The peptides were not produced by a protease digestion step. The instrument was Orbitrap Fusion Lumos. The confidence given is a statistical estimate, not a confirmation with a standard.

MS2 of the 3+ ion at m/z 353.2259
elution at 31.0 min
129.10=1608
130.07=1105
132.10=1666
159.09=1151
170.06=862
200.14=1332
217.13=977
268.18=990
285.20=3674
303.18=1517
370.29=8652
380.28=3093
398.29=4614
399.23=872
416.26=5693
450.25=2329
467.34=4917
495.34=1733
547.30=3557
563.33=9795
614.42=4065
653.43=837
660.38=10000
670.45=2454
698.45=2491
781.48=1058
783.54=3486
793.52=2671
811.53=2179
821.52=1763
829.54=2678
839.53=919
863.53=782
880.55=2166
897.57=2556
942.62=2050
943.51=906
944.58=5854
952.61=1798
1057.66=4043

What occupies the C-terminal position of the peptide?
That is leucine or isoleucine (L/I).

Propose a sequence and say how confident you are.
RKLPFQRL
Conf.: very high
Lower-ranked matches: none

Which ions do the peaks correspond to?
y5 at 660.38 | y4 at 563.33 | a3 at 370.29 | y3 at 416.26 | a4 at 467.34 | b3 at 398.29 | prec at 1057.66 | b2 at 285.20 | b3-H2O at 380.28 | b4 at 495.34 | y1 at 132.10 | b2-NH3 at 268.18 | y3-NH3 at 399.23

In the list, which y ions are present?
y1, y3, y4 and y5.

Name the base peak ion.
The signal at m/z 660.38 corresponds to y5, namely the last 5 residues (PFQRL), charge 1+.